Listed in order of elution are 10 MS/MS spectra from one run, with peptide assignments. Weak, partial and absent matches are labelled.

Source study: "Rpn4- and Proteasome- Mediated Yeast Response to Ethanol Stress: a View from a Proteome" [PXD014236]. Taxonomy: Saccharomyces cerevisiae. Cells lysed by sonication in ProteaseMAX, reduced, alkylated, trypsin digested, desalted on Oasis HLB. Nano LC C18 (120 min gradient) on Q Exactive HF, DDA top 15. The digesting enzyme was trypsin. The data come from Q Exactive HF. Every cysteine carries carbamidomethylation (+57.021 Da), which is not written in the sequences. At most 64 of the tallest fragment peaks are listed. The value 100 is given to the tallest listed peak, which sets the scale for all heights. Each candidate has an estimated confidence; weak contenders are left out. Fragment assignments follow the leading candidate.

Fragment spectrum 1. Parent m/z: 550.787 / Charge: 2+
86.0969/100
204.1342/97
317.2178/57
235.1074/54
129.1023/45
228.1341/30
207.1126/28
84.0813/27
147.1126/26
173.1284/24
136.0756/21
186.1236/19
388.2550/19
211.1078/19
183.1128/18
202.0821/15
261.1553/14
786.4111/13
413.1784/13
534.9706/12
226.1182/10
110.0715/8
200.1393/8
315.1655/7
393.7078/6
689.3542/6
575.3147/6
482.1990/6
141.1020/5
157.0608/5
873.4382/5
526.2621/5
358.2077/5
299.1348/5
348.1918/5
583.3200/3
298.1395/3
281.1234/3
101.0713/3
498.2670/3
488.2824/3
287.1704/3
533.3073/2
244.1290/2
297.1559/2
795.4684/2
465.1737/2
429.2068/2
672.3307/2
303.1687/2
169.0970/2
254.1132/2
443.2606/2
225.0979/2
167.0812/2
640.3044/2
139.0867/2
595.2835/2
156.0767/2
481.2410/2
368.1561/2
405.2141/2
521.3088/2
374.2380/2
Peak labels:
- y1, 147.1126
- y2, 261.1553
- y3, 374.2380
- y4, 488.2824
- y5, 575.3147
- y6, 689.3542
- y7, 786.4111
- y7 2+, 393.7078
- y8, 873.4382
- b2, 228.1341
- b3, 315.1655
- b5, 526.2621
- y1-H2O, 129.1023
- y2-NH3, 244.1290
- y6-NH3, 672.3307
- b2-NH3, 211.1078
- b3-H2O, 297.1559
- b3-NH3, 298.1395
- b6-H2O, 595.2835
- a2, 200.1393
- a3, 287.1704
- a5, 498.2670
- NSP-H2O internal, 281.1234
- NSP internal, 299.1348
- NSPN internal, 413.1784
- NSNI internal, 429.2068
- PNSNIN internal, 640.3044
- Imm-K-NH3, 84.0813
- Imm-L/I, 86.0969
Assignment: LNSPNSNINK [firm]
Modified residues: none

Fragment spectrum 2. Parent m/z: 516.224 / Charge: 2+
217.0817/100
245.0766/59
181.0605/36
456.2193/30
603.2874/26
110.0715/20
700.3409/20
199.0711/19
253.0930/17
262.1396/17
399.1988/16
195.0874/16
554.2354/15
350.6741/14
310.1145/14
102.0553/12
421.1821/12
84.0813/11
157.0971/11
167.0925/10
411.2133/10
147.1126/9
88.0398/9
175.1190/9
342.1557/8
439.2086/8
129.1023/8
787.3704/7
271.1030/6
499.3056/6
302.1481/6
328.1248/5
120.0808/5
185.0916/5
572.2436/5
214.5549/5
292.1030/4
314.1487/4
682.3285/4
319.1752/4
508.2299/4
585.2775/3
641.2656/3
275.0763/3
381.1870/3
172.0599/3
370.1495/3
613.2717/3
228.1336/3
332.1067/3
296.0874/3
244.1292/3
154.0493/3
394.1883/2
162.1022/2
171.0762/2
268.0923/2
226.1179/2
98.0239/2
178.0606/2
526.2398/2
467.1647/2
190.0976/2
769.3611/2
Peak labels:
- y1, 147.1126
- y2, 262.1396
- y3, 399.1988
- y4, 456.2193
- y5, 603.2874
- y5 2+, 302.1481
- y6, 700.3409
- y6 2+, 350.6741
- y7, 787.3704
- y7 2+, 394.1883
- b2, 245.0766
- b3, 332.1067
- y1-H2O, 129.1023
- y2-H2O, 244.1292
- y3-H2O, 381.1870
- y5-H2O, 585.2775
- y6-H2O, 682.3285
- y7-H2O, 769.3611
- a1, 88.0398
- a2, 217.0817
- SP-CO internal, 157.0971
- GH-CO internal, 167.0925
- SP internal, 185.0916
- GH internal, 195.0874
- HD internal, 253.0930
- GHD internal, 310.1145
- FGH internal, 342.1557
- PFGH internal, 439.2086
- PFGHD internal, 554.2354
- Imm-K-NH3, 84.0813
- Imm-E, 102.0553
- Imm-H, 110.0715
- Imm-F, 120.0808
Assignment: DESPFGHDK [firm]
Modified residues: none

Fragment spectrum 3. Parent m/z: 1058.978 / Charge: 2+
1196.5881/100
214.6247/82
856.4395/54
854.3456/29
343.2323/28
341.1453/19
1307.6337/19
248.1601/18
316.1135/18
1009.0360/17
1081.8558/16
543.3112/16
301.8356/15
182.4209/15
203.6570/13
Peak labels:
- y3, 343.2323
- y5, 543.3112
- y8, 856.4395
- y11, 1196.5881
- y12-NH3, 1307.6337
- DEA internal, 316.1135
- PNE internal, 341.1453
Assignment: TSTSDEATQPNEPSEAEPVK [tentative]

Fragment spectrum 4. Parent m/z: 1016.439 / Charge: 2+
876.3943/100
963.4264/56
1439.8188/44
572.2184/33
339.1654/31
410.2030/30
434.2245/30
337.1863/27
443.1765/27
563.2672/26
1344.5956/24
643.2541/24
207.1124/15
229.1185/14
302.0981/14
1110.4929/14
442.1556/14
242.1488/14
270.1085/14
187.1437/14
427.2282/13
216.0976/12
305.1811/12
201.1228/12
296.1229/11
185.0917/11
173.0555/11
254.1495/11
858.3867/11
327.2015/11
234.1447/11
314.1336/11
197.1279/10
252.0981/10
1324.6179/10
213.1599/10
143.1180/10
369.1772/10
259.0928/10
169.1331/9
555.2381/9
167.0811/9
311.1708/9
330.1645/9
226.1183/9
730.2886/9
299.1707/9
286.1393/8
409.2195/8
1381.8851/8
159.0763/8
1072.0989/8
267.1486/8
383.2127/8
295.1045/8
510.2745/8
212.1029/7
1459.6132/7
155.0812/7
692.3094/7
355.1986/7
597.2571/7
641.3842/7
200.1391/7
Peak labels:
- y2, 234.1447
- y3, 305.1811
- y4, 434.2245
- y5, 563.2672
- y6, 692.3094
- y8, 876.3943
- y9, 963.4264
- y10, 1110.4929
- y12, 1344.5956
- y13, 1459.6132
- b2, 173.0555
- b3, 302.0981
- y8-H2O, 858.3867
- b5-H2O, 442.1556
- b6-H2O, 555.2381
- PSE-H2O internal, 296.1229
- PSE internal, 314.1336
- TLD internal, 330.1645
- PSEE internal, 443.1765
- PSEEE internal, 572.2184
- PSEEEA internal, 643.2541
Assignment: GDEGTLDSFFSPSEEEASK [firm]
Modified residues: none

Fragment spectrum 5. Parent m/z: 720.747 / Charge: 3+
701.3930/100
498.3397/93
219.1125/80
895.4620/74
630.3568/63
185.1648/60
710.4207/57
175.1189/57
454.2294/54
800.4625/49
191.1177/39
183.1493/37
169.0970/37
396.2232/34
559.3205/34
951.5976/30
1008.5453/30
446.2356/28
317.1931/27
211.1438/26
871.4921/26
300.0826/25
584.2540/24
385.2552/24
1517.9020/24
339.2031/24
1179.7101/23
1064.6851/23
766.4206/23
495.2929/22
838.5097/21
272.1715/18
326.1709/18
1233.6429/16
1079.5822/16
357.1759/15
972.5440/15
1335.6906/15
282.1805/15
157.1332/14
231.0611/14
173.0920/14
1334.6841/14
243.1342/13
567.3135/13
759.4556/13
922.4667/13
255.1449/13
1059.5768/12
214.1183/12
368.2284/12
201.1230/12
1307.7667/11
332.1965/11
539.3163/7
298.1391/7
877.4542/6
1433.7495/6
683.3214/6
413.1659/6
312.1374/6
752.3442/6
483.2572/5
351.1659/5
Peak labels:
- y1, 175.1189
- y3, 385.2552
- y4, 498.3397
- y6, 710.4207
- y7, 838.5097
- y8, 951.5976
- y9, 1064.6851
- y10, 1179.7101
- y11, 1307.7667
- y13, 1517.9020
- y13 2+, 759.4556
- y3-NH3, 368.2284
- a2, 185.1648
- PDI internal, 326.1709
- PLQ internal, 339.2031
- LQD internal, 357.1759
- PLQD internal, 454.2294
- PLQDI internal, 567.3135
Assignment: LVDDSLPLQDILKPDIPLR [firm]
Modified residues: none

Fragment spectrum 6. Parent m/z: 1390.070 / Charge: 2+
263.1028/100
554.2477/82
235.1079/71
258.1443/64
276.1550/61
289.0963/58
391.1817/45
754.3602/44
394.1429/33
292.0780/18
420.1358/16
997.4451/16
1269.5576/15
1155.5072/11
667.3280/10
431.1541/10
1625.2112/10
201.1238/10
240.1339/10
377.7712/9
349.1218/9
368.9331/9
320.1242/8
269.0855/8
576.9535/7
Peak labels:
- y2, 276.1550
- y3, 391.1817
- y4, 554.2477
- y5, 667.3280
- y6, 754.3602
- y9, 997.4451
- y11, 1155.5072
- y12, 1269.5576
- b2, 263.1028
- b3, 394.1429
- y2-H2O, 258.1443
- a2, 235.1079
- SI internal, 201.1238
- CQ internal, 289.0963
- MC internal, 292.0780
- FGD internal, 320.1242
- MCQ internal, 420.1358
Assignment: DFMCQFGDFTNFNGTGGESIYDEK [good]
Modified residues: only the fixed ones

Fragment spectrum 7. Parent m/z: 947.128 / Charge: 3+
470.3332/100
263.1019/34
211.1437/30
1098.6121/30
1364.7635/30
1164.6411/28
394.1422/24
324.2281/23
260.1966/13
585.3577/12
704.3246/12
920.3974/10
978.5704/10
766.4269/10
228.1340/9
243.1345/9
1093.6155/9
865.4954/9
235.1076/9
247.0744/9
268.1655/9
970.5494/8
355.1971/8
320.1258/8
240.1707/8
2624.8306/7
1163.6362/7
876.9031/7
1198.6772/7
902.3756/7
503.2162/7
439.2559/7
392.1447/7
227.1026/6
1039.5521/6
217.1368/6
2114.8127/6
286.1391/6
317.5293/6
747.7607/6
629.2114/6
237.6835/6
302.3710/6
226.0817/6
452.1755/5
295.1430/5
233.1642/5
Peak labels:
- y2, 260.1966
- y4, 470.3332
- y5, 585.3577
- y9, 970.5494
- y11, 1098.6121
- b2, 263.1019
- b3, 394.1422
- a2, 235.1076
- VGA internal, 228.1340
- PGL internal, 268.1655
- PLL internal, 324.2281
- PGLS internal, 355.1971
- LDPL internal, 439.2559
Assignment: FDMLEPGLSSFDTDSVGAANSLDPLLK [good]
Modified residues: none

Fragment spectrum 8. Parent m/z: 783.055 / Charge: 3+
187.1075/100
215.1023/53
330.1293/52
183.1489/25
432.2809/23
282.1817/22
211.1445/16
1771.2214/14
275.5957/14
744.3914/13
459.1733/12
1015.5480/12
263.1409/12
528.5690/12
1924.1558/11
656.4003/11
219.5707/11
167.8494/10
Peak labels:
- y4, 432.2809
- b2, 215.1023
- b3, 330.1293
- a2, 187.1075
- PI-CO internal, 183.1489
- PI internal, 211.1445
- PIA internal, 282.1817
- DDDL internal, 459.1733
Assignment: DVDVGEPIAYIADVDDDLATIK [tentative]

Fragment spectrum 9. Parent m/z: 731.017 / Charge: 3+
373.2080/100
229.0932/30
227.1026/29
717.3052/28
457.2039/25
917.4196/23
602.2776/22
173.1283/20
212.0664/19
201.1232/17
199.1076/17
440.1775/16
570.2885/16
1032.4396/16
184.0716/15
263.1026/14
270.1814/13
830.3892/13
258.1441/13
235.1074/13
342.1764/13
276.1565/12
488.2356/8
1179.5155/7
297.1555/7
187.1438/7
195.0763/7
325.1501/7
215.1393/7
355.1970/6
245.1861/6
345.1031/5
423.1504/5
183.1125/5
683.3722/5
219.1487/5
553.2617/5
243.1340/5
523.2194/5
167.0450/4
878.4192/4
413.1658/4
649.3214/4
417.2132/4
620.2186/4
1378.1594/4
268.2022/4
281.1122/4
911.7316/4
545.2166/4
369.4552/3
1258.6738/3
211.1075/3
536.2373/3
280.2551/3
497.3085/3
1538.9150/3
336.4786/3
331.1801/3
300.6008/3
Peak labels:
- y2, 276.1565
- y3, 373.2080
- y4, 488.2356
- y5, 602.2776
- y6, 717.3052
- y7, 830.3892
- y8, 917.4196
- y9, 1032.4396
- y10, 1179.5155
- b2, 229.0932
- b3, 342.1764
- b4, 457.2039
- b5, 570.2885
- b6, 683.3722
- y2-H2O, 258.1441
- y3-H2O, 355.1970
- b2-NH3, 212.0664
- b3-NH3, 325.1501
- b4-NH3, 440.1775
- b5-NH3, 553.2617
- TV-CO internal, 173.1283
- TV-H2O internal, 183.1125
- PE-CO internal, 199.1076
- TV internal, 201.1232
- LE-CO internal, 215.1393
- PE internal, 227.1026
- FD-CO internal, 235.1074
- LE internal, 243.1340
- FD internal, 263.1026
- DND internal, 345.1031
Assignment: NNLDLLETVFDSLDNDPEK [firm]
Modified residues: none

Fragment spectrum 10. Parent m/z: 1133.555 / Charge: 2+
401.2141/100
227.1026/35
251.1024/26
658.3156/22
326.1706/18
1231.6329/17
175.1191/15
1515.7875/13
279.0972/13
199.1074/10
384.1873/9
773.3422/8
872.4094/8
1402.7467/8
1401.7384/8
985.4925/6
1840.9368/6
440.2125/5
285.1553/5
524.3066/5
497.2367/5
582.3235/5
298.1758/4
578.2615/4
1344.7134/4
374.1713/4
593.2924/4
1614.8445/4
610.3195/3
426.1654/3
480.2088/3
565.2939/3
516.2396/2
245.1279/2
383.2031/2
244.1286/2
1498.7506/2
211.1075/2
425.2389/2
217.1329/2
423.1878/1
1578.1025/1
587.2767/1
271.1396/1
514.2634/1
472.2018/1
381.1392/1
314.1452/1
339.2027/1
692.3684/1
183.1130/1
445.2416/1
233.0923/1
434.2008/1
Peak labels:
- y1, 175.1191
- y3, 401.2141
- y4, 516.2396
- y5, 587.2767
- y6, 658.3156
- y7, 773.3422
- y8, 872.4094
- y9, 985.4925
- y11, 1231.6329
- y12, 1344.7134
- y13, 1401.7384
- y14, 1515.7875
- y15, 1614.8445
- y17, 1840.9368
- b2, 279.0972
- b3, 426.1654
- y3-H2O, 383.2031
- y3-NH3, 384.1873
- y13-H2O 2+, 692.3684
- y14-NH3, 1498.7506
- a2, 251.1024
- PE-CO internal, 199.1074
- FP-CO internal, 217.1329
- PE internal, 227.1026
- FP internal, 245.1279
- VNG internal, 271.1396
- NGI internal, 285.1553
- PEV internal, 326.1706
- FPE internal, 374.1713
- PEVN internal, 440.2125
- PEVNG internal, 497.2367
- PEVNGI internal, 610.3195
- y13 13C, 1402.7467
Assignment: DYFPEVNGIVFLVDAADPER [firm]
Modified residues: none